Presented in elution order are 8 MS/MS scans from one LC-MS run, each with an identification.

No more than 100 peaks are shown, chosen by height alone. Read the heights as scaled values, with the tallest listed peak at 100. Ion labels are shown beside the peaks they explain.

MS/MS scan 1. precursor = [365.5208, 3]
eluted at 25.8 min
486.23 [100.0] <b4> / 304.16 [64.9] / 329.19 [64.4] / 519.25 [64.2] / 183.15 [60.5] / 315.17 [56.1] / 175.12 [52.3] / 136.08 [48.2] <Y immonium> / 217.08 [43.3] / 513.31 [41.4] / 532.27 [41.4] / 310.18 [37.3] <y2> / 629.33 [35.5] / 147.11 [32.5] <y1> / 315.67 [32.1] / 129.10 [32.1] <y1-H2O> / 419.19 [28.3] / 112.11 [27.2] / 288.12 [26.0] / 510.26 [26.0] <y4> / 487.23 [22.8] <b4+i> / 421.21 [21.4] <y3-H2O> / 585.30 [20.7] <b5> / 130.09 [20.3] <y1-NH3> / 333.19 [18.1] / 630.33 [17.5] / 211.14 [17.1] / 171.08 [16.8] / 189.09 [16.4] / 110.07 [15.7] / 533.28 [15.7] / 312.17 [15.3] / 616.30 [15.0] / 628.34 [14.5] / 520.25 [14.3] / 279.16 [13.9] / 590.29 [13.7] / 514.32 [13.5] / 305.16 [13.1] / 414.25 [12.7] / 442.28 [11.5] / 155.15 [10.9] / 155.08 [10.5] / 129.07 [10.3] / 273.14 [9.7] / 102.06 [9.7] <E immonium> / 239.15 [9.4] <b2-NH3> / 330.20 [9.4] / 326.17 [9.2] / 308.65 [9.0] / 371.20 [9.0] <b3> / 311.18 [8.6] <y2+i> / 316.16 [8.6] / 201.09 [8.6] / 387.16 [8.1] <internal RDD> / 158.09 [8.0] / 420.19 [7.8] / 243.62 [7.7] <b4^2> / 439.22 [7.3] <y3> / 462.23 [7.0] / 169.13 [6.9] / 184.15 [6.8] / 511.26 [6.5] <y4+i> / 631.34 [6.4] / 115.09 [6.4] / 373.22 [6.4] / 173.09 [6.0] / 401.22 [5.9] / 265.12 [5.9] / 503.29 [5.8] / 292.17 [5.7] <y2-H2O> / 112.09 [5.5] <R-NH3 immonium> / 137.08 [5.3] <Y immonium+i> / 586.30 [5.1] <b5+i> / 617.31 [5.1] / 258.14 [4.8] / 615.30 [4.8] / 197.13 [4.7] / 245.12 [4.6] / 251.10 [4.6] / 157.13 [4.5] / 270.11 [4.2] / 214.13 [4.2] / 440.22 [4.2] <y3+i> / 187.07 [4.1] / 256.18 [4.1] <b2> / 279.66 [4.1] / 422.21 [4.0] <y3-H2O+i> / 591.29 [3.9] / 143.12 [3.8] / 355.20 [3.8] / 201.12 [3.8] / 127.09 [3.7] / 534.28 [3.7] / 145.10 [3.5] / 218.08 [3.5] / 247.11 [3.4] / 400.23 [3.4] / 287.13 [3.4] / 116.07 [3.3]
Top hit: VRDDVAEYK, almost certain
Molecular formula: C47H75N13O17 | Calculated mass: 1093.5404 Da | Share of listed intensity explained: 29% | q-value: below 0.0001 | Neutral mass: 1093.541 Da

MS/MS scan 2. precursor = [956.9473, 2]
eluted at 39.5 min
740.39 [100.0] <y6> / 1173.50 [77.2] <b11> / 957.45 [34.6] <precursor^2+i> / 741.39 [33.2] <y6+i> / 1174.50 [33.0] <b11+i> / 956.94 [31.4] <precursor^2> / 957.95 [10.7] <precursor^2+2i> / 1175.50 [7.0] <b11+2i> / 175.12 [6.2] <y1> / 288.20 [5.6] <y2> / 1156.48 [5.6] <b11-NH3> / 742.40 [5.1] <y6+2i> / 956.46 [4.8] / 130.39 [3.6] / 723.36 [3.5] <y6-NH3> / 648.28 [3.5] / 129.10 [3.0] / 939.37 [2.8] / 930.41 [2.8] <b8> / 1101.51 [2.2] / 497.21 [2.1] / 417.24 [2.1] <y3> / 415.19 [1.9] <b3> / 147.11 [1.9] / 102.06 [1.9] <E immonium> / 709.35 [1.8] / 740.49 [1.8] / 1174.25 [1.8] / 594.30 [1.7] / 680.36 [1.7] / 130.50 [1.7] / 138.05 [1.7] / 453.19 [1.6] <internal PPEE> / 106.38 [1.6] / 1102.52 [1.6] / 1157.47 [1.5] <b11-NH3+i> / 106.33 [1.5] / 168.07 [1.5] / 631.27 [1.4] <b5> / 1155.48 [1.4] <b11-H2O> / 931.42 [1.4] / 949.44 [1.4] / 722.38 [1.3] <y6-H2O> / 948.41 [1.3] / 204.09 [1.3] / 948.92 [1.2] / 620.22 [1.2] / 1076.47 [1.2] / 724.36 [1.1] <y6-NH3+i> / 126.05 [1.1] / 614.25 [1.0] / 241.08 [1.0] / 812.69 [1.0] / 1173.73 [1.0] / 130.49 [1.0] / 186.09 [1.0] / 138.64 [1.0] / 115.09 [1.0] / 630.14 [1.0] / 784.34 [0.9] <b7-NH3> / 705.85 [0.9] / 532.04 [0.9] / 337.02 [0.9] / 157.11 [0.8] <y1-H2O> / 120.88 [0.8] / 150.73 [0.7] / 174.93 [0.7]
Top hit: REESEAVEAGDPPEELR, highly likely
Molecular formula: C78H125N23O33 | Calculated mass: 1911.8810 Da | Share of listed intensity explained: 85% | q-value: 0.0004 | Neutral mass: 1911.880 Da

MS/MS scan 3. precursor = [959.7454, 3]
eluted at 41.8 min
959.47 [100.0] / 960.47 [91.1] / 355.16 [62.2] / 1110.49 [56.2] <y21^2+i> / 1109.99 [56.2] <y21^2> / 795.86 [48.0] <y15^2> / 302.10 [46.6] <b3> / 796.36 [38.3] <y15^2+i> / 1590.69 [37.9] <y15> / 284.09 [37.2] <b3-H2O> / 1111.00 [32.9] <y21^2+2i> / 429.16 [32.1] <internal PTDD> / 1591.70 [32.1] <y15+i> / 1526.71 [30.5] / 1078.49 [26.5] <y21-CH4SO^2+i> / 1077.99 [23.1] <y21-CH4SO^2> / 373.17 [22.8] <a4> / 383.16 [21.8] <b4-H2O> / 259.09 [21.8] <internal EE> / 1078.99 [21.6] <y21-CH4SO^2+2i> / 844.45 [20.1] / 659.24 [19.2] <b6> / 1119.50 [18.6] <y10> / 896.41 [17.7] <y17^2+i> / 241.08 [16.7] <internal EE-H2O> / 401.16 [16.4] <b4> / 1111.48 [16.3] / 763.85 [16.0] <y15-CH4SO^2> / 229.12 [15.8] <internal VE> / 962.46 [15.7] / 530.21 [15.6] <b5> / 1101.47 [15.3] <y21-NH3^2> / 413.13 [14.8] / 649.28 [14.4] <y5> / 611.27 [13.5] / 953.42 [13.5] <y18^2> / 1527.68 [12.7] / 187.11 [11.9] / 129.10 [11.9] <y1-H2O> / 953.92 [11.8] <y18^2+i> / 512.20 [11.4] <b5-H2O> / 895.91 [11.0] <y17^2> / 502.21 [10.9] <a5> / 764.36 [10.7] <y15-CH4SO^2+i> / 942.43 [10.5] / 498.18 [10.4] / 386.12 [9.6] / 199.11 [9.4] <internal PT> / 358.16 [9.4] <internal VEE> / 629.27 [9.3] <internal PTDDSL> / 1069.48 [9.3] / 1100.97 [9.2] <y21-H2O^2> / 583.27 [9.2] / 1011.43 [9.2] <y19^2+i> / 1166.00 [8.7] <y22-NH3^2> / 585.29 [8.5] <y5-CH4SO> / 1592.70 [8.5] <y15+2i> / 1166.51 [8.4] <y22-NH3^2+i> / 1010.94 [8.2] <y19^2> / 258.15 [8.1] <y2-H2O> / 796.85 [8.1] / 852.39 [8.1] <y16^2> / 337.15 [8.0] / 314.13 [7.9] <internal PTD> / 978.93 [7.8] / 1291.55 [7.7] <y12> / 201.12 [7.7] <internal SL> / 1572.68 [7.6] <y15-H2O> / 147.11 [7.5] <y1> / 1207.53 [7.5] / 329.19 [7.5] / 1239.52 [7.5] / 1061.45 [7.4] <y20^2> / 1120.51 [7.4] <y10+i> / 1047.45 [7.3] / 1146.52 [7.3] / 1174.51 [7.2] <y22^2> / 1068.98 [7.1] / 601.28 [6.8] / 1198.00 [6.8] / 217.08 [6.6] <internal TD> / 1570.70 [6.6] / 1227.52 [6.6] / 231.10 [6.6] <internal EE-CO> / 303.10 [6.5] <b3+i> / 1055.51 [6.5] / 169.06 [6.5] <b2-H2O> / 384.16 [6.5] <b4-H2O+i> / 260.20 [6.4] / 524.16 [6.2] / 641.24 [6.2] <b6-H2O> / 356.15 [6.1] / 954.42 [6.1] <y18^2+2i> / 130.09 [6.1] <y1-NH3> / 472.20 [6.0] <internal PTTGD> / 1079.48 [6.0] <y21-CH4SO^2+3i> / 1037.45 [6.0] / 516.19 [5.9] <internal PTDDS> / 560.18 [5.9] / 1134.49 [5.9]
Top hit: EGDVEEPTDDSLPTTGDAGGREPM(+15.99)EEK, almost certain
Molecular formula: C115H181N31O53S | Calculated mass: 2876.2142 Da | Share of listed intensity explained: 64% | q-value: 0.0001 | Neutral mass: 2876.214 Da

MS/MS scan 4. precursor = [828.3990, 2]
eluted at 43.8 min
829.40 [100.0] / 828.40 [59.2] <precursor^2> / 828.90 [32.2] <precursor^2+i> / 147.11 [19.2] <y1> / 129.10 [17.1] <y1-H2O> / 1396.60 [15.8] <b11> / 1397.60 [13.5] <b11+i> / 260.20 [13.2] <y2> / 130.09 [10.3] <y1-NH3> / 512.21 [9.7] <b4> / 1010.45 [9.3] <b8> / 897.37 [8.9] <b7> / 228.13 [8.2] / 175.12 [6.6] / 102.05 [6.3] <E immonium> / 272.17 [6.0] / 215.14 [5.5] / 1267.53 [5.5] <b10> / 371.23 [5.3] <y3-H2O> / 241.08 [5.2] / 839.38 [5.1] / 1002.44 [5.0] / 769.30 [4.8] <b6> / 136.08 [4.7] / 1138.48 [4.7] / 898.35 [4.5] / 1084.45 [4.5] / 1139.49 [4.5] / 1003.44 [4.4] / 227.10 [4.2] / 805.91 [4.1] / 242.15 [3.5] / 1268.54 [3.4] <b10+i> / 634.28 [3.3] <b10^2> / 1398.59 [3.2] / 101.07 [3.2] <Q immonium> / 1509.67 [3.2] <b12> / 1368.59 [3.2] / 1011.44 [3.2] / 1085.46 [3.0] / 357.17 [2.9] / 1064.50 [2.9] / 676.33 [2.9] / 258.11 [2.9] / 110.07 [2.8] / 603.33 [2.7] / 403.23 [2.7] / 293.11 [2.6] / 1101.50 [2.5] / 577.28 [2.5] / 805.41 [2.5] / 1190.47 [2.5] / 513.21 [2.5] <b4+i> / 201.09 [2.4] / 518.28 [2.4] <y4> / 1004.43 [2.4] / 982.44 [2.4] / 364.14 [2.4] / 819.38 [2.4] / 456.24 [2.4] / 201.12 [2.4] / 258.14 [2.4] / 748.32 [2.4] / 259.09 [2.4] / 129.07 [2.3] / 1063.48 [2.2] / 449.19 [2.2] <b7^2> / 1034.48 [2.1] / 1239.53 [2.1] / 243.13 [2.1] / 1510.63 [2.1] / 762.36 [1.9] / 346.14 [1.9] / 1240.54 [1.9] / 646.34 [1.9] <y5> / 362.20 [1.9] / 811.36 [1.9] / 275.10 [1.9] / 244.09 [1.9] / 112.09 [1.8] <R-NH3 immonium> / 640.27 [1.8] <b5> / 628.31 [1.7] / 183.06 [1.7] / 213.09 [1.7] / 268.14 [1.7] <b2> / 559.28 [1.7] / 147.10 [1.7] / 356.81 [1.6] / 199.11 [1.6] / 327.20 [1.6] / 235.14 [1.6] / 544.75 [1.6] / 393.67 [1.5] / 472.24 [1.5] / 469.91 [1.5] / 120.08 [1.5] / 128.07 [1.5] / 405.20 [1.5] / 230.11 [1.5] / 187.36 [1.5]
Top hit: (-17.03)-QREDQEQLQEEIK, almost certain
Molecular formula: C68H110N20O28 | Calculated mass: 1654.7798 Da | Share of listed intensity explained: 46% | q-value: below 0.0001 | Neutral mass: 1654.783 Da

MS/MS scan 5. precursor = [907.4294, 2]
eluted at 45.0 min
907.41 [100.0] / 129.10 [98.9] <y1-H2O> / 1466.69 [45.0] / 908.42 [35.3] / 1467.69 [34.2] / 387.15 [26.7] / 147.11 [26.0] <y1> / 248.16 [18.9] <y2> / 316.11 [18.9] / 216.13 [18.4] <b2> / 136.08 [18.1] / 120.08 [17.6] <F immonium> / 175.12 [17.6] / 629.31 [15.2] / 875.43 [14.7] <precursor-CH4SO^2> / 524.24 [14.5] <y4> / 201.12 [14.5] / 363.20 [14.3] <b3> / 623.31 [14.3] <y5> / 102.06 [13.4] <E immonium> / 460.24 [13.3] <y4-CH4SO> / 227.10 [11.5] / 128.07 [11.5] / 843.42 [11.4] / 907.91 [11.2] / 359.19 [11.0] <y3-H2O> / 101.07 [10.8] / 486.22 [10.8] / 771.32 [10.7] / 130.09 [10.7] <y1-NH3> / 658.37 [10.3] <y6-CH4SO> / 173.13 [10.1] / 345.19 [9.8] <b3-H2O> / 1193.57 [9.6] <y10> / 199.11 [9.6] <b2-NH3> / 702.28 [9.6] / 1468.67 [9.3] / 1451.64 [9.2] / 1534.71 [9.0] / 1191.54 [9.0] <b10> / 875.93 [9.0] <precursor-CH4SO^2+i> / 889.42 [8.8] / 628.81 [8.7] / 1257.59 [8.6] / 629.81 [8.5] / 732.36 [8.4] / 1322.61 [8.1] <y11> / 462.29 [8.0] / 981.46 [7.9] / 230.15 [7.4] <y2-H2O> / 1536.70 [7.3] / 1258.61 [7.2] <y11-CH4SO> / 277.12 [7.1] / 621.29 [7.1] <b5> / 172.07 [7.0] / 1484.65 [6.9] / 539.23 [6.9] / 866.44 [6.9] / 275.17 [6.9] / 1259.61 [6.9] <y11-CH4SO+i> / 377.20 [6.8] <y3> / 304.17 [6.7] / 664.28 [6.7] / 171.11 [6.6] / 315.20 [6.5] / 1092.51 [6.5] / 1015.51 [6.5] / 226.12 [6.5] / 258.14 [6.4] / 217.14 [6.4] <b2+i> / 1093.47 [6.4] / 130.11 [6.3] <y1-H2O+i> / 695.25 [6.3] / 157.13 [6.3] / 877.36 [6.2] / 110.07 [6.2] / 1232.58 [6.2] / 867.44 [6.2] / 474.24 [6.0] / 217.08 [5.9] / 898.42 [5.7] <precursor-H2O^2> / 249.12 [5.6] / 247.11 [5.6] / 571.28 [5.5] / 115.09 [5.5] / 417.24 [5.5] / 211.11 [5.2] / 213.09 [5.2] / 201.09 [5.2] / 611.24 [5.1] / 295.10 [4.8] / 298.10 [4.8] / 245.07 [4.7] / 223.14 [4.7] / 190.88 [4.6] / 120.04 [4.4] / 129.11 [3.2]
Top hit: SKFEENEDIVVM(+15.99)ETK, almost certain
Molecular formula: C77H124N18O30S | Calculated mass: 1812.8451 Da | Share of listed intensity explained: 35% | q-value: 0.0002 | Neutral mass: 1812.844 Da

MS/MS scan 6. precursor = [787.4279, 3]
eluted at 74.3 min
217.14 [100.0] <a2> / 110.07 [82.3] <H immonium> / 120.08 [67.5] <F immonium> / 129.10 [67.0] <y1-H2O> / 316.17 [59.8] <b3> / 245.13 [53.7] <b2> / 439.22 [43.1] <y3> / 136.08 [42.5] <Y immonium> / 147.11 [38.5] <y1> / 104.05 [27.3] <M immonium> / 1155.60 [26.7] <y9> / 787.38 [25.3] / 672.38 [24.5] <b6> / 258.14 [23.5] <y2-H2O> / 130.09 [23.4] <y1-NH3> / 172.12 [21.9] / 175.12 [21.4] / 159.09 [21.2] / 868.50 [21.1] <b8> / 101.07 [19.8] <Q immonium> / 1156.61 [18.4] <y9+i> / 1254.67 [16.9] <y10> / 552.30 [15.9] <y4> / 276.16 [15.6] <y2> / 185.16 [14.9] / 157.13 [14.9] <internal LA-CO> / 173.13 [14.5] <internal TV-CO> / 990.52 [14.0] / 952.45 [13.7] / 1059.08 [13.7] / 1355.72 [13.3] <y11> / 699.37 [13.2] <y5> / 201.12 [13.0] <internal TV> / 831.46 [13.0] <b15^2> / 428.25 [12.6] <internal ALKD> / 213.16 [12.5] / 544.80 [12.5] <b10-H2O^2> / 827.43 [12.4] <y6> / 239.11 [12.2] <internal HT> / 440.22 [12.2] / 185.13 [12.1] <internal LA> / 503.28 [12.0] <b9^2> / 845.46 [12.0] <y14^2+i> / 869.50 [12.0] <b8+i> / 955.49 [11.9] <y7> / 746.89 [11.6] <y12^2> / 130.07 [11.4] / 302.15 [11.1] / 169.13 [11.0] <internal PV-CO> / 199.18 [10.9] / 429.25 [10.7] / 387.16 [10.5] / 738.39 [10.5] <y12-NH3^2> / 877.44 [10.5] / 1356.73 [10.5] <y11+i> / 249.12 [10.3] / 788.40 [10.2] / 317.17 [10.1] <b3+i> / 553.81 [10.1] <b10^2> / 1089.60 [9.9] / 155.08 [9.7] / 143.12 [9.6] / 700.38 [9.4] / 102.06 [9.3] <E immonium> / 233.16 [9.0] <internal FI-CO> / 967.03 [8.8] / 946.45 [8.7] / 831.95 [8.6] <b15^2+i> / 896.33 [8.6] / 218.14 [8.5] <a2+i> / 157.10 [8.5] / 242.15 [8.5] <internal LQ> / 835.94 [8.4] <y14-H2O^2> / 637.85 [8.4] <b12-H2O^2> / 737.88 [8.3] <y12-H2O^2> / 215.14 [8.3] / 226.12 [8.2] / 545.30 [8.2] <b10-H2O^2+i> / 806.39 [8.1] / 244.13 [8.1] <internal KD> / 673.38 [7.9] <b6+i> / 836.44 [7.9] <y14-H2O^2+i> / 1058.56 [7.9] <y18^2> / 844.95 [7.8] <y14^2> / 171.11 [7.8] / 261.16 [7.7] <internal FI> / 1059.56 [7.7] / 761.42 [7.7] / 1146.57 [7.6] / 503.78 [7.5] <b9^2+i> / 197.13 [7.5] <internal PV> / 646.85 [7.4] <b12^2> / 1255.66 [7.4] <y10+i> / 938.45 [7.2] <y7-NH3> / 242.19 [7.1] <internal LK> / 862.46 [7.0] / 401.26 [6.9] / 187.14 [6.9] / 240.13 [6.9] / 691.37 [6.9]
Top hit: MLALKDPVHTVSLQQFIYEK, almost certain
Molecular formula: C109H174N26O30S | Calculated mass: 2359.2610 Da | Share of listed intensity explained: 74% | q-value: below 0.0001 | Neutral mass: 2359.262 Da

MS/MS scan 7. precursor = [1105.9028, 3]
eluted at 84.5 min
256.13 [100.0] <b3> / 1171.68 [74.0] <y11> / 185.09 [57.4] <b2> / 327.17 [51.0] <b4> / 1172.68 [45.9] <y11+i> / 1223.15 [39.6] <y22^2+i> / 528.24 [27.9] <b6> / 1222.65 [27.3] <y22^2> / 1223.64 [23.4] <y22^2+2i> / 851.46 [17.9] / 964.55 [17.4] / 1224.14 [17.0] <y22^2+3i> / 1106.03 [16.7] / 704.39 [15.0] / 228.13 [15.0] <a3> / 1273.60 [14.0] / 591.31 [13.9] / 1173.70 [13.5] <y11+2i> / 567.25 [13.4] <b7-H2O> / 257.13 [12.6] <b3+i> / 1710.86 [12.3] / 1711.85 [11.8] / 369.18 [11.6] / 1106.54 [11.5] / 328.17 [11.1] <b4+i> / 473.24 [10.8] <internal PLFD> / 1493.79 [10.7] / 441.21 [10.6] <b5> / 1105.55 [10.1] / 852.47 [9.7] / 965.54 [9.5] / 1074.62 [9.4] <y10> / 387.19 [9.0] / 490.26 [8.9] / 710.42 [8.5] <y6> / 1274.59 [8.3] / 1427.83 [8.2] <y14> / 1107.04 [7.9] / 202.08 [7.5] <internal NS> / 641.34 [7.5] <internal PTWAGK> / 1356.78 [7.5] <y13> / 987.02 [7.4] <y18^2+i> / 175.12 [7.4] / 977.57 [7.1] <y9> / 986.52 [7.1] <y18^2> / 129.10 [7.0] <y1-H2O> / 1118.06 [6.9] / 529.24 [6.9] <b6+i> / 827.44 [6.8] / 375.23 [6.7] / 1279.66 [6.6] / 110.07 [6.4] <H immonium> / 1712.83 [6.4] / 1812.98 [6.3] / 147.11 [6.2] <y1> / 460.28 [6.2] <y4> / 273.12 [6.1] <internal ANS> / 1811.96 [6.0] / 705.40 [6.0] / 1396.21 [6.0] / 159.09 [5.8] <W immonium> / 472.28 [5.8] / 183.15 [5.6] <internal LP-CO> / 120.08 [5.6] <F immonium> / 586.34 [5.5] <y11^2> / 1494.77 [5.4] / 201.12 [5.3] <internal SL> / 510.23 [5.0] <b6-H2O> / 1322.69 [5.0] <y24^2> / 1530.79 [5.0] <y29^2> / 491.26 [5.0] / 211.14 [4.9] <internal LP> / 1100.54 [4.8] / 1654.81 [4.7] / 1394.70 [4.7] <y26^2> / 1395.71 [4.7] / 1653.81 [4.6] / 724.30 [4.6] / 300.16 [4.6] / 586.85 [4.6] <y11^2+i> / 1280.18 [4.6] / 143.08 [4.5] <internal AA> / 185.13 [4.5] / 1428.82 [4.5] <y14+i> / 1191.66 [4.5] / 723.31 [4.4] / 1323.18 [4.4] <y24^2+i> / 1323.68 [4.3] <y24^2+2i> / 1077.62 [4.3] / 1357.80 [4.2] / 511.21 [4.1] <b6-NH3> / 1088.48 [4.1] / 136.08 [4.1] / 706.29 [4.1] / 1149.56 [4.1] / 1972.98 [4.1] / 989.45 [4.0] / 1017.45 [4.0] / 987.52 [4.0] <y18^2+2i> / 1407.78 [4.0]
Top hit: (+42.01)-AAAANSGSSLPLFDC(+57.02)PTWAGKPPPGLHLDVVK, almost certain
Molecular formula: C150H231N39O44S | Calculated mass: 3314.6758 Da | Share of listed intensity explained: 66% | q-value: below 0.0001 | Neutral mass: 3314.687 Da

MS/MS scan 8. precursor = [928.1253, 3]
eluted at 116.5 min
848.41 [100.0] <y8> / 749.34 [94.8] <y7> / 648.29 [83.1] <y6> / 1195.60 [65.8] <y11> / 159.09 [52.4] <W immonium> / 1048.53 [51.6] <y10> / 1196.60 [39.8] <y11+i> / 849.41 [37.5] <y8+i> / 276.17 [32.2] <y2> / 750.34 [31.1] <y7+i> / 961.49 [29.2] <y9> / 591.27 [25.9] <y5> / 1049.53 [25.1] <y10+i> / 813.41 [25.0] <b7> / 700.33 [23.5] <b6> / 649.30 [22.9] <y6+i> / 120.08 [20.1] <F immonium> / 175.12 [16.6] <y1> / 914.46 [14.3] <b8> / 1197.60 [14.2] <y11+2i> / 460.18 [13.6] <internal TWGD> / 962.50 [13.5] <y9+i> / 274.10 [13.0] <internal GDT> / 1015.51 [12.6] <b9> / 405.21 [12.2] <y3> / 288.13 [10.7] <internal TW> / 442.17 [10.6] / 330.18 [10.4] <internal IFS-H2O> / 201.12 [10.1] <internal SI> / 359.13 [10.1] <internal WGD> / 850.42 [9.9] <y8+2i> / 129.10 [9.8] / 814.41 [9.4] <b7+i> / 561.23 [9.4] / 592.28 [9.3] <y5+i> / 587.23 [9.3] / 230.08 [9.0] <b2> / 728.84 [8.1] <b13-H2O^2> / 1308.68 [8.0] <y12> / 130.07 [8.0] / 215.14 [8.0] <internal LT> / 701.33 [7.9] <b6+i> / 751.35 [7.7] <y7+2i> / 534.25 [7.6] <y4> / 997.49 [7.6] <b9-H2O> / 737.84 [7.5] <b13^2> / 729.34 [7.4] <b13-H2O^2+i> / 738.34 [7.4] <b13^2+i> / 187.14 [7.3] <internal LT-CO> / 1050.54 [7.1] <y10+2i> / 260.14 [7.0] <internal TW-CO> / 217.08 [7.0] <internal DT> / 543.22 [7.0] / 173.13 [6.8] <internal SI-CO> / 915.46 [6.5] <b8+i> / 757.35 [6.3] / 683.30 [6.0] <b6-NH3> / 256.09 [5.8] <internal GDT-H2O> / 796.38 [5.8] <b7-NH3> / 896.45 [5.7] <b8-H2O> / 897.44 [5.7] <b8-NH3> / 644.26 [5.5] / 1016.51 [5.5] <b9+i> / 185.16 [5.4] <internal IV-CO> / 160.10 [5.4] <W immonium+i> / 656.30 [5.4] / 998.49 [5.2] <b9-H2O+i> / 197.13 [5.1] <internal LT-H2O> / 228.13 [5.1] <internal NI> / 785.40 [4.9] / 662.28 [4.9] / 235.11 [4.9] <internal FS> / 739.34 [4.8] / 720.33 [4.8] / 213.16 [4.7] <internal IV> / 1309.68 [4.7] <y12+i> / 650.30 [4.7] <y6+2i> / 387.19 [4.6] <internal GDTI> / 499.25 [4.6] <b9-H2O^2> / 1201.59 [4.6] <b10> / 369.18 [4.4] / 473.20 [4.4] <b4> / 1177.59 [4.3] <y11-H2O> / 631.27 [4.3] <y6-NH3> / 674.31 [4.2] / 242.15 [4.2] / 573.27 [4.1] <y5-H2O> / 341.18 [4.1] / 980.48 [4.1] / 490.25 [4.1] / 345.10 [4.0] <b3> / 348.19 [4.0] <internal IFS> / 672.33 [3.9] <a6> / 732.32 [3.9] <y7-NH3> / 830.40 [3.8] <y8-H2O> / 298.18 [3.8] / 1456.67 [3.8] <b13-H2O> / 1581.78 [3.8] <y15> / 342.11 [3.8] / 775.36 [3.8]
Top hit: NDDKNILTTWGDTIFSIVTGGEETR, almost certain
Molecular formula: C120H188N32O44 | Calculated mass: 2781.3457 Da | Share of listed intensity explained: 90% | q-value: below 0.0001 | Neutral mass: 2781.354 Da

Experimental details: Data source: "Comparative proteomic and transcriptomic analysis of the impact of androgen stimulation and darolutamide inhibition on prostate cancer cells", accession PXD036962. Species: Homo sapiens. Conditions of this sample: strain: VCaP; material: prostate cancer cell line. Cleaved with trypsin. How were the spectra acquired? On Q Exactive Plus, using HCD.